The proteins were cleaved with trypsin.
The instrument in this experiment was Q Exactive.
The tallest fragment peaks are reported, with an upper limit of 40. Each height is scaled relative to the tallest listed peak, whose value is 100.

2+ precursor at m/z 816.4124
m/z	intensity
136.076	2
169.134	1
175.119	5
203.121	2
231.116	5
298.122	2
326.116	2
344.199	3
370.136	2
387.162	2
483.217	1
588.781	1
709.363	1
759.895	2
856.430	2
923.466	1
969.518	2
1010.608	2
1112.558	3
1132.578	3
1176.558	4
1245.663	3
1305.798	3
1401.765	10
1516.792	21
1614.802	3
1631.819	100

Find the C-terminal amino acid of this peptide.
Arginine, R.

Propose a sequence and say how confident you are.
- DDRLYLFYTGNVR (prob. 0.99)

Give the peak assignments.
y1 (175.12), y6 (709.36), y7 (856.43), y8 (969.52), y9 (1132.58), y10 (1245.66), y11 (1401.77), y12 (1516.79), b3 (387.16), b7 (923.47), b3-NH3 (370.14), b4-NH3 (483.22), p (1631.82), immonium Y (136.08)